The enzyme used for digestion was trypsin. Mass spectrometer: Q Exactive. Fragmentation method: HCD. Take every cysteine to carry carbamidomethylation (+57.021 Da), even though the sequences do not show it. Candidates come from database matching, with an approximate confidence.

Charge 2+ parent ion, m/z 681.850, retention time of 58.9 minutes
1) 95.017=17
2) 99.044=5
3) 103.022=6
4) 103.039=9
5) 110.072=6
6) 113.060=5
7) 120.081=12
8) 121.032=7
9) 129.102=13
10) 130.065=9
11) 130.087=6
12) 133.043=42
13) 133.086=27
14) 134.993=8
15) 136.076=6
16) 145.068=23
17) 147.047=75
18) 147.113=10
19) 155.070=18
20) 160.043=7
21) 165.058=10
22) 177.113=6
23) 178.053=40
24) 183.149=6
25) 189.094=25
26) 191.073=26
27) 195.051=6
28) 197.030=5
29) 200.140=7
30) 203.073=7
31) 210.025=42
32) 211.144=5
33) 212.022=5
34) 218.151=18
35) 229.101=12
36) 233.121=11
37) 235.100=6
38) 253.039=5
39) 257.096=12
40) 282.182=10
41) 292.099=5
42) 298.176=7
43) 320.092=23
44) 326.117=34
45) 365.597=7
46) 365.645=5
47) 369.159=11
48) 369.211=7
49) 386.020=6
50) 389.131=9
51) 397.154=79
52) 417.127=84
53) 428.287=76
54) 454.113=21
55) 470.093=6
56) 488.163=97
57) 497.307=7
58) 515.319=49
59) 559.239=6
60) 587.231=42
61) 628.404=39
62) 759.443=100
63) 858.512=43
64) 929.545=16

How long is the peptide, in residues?
Peptide length = 12 residues.

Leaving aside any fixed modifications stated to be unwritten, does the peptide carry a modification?
None to report.

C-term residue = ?
Residue: lysine (K).

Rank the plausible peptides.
{"CLCAVMLSPLAK": "confident"}

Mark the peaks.
129.102 (y1-H2O), 130.087 (y1-NH3), 133.043 (a1), 147.113 (y1), 200.140 (y2-H2O), 218.151 (y2), 282.182 (internal PLA), 298.176 (internal LSP), 369.211 (internal SPLA), 428.287 (y4), 497.307 (y5-H2O), 515.319 (y5), 628.404 (y6), 759.443 (y7), 858.512 (y8), 929.545 (y9)